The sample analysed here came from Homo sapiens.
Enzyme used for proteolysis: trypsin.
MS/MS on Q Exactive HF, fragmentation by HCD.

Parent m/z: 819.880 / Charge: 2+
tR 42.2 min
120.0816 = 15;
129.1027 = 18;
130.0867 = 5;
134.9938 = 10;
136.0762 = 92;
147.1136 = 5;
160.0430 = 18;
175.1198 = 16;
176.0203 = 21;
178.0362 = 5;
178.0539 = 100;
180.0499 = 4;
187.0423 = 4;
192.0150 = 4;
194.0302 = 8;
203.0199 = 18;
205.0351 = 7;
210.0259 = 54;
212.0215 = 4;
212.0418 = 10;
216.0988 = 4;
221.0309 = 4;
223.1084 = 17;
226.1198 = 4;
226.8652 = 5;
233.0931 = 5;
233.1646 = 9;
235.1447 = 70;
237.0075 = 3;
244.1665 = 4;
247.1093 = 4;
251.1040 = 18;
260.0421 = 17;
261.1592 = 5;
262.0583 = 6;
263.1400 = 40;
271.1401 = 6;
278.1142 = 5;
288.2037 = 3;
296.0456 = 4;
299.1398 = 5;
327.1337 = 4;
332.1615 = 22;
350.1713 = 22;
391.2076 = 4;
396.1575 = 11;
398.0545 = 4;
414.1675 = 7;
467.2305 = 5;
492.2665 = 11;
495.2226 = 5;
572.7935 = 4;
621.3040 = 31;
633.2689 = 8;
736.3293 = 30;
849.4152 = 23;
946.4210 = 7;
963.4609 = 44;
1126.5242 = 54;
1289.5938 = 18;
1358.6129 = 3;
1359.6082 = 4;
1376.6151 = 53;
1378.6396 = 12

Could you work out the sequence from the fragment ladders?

Precursor neutral mass is 1637.745 Da (m/z 819.880, charge state 2+).

y ions in order from the C-terminus, measured from water plus a proton (19.018):
y1 175.1198: +156.1020 = R
y2 288.2037: +113.0839 = L/I
y3 391.2076: +103.0039 = C
y4 492.2665: +101.0589 = T
y5 621.3040: +129.0375 = E
y6 736.3293: +115.0253 = D
y7 849.4152: +113.0859 = L/I
y8 963.4609: +114.0457 = N
y9 1126.5242: +163.0633 = Y
y10 1289.5938: +163.0696 = Y
y11 1376.6151: +87.0213 = S
Final y -> MH+: 262.14 = possibly V + Y (order not shown)

b ladder as read from the N-terminus, with a proton (1.007) as the base:
b2 263.1400: +262.1327 = possibly V + Y (order not shown)
b3 350.1713: +87.0313 = S

What the steps support is {262.1327}SYYNLDETCLR; they leave the rest open. L is written for L/I.

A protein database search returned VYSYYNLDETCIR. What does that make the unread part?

262.1327: VY, 262.132 by calculation
The whole peptide comes to 1637.740 Da, against 1637.745 measured.

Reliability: 99%
Peak assignments: 136.0762 imm(Y), 235.1447 a2, 1126.5242 y9, 1376.6151 y11, 963.4609 y8, 263.1400 b2, 621.3040 y5, 736.3293 y6, 849.4152 y7, 332.1615 b3-H2O, 350.1713 b3, 251.1040 int YS, 1289.5938 y10, 223.1084 int YS-CO, 175.1198 y1, 492.2665 y4, 396.1575 int YSY-H2O, 414.1675 int YSY, 946.4210 y8-NH3, 299.1398 int YY-CO, 495.2226 b4-H2O, 278.1142 int YN, 233.0931 int YS-H2O, 327.1337 int YY, 1359.6082 y11-NH3, 391.2076 y3, 1358.6129 y11-H2O, 288.2037 y2